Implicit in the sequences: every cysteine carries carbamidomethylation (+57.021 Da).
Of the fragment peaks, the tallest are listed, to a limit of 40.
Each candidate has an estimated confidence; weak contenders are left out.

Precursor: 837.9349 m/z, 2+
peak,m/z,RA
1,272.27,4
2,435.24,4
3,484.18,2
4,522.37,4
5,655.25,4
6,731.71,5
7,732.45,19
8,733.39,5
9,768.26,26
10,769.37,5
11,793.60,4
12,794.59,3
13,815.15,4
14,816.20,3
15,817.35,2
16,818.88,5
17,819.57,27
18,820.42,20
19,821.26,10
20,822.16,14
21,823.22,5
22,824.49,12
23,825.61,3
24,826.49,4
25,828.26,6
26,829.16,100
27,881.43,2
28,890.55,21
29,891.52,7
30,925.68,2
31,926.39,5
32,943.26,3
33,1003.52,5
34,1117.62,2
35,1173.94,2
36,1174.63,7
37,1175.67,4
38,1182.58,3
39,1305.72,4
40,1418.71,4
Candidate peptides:
1. QQLMGNIASPLSYPR | high, 99%
Modified residues: none; Formula: C73H119N21O22S; Precursor mass error: -0.4 ppm; Backbone bonds with an ion: 11 of 14; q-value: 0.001; Protein match: Protein SOK2 (SOK2, P53438); Protein positions: 624-638; Organism: Saccharomyces cerevisiae; Measured neutral mass: 1673.855 Da; Residues whose order the peaks leave open: P10-L11, P14-R15
Marked peaks:
829.16  precursor-H2O++
819.57  y7
890.55  y8
732.45  y6
891.52  y8 isotope
1174.63  y11
733.39  y6 isotope
1003.52  y9
1175.67  y11 isotope
435.24  y3
1305.72  y12
522.37  y4
272.27  y2
1418.71  y13
655.25  b6-NH3
1117.62  y10
484.18  b4-NH3

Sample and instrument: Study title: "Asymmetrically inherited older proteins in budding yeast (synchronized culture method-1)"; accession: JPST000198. The biological source of the sample is Saccharomyces cerevisiae. Conditions of this sample: material: daughter cells; treatment: alpha-factor synchronization; time: one cell cycle after G1 release; fraction: fraction 21. The proteins had been digested by trypsin. Data were collected on LTQ Orbitrap. The fragment scans are low resolution (about ±0.5 m/z).